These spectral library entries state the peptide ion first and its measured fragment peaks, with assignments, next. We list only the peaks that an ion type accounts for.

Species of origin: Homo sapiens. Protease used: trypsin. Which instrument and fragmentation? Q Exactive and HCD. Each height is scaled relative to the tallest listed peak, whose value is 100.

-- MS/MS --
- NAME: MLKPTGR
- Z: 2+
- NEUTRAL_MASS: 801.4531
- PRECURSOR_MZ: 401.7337
| mz | I(rel) | annotation |
| :--- | :--- | :--- |
| 70.066 | 3 | Imm-P |
| 84.082 | 16 | Imm-K-17 |
| 86.097 | 6 | Imm-L/I |
| 104.053 | 18 | Imm-M |
| 175.119 | 4 | y1 |
| 217.137 | 44 | a2 |
| 242.186 | 10 | internal LK |
| 245.132 | 7 | b2 |
| 271.158 | 7 | y5-17^2 |
| 279.672 | 23 | y5^2 |
| 333.187 | 2 | y3 |
| 336.215 | 3 | y6^2 |
| 412.230 | 2 | y4-18 |
| 413.215 | 3 | y4-17 |
| 430.241 | 100 | y4 |
| 558.337 | 30 | y5 |
| 671.421 | 7 | y6 |
Match confidence: very strong